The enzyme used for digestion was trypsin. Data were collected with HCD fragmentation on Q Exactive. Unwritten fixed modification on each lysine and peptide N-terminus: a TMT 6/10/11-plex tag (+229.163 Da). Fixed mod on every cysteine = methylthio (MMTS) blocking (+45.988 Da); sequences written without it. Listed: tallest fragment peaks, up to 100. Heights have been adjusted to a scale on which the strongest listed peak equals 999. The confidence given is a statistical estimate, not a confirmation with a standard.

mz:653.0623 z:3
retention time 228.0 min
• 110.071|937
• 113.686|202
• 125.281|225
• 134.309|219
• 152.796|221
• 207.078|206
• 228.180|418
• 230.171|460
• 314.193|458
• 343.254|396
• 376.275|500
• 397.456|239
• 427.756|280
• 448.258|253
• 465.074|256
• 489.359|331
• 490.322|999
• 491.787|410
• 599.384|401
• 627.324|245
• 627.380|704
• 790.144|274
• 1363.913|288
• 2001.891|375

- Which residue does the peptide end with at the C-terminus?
  That is lysine (K).

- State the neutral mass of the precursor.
  1956.165 Da [(m/z − 1.00728) × 3].

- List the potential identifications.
  LFHINQPIEFIK
Conf.: 99%

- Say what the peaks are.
  110.071 immonium H, 230.171 intact tag, 314.193 b3^2+, 343.254 b1, 376.275 y1, 427.756 b5^2+, 489.359 y2, 490.322 b2, 491.787 b6^2+, 599.384 a3, 627.380 b3

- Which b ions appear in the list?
  b1, b2, b3, b5 and b6.